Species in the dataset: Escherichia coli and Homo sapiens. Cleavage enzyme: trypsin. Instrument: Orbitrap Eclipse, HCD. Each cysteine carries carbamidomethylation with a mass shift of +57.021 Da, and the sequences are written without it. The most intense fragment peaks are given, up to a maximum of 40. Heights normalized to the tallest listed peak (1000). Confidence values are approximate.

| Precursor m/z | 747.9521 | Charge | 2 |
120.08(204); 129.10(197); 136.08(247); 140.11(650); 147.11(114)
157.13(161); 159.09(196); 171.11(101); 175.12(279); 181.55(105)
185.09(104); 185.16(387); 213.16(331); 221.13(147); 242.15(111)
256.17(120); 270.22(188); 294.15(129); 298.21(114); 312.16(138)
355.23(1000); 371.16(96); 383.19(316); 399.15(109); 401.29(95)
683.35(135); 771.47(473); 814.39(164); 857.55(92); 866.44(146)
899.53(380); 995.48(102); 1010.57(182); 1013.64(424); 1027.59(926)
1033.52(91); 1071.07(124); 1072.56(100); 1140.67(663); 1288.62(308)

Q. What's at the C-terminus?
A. R, that is, arginine.

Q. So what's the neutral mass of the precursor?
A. 1493.890 Da, obtained as 2 × (m/z − 1.00728).

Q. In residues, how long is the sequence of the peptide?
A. Residues: 13.

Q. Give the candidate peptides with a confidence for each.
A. VAK(+56.03)IQQGALELLR (probable)

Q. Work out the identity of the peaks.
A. 171.11 -> b2, 175.12 -> y1, 242.15 -> int IQ, 256.17 -> int AK(+56.03), 270.22 -> int K(+56.03)I-CO, 298.21 -> int K(+56.03)I, 355.23 -> b3, 401.29 -> y3, 771.47 -> y7, 899.53 -> y8, 1010.57 -> y9-NH3, 1027.59 -> y9, 1140.67 -> y10

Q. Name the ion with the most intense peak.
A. The ion b3 accounts for m/z 355.23: the first 3 residues (VAK), charge 1+.

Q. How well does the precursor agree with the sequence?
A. Against the calculated m/z of 747.9538, the error is -2.2 ppm.

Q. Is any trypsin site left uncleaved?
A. No missed cleavages.

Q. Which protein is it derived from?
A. Nuclear pore complex protein Nup205 (NUP205, Q92621, Homo sapiens), residues 1563 to 1575.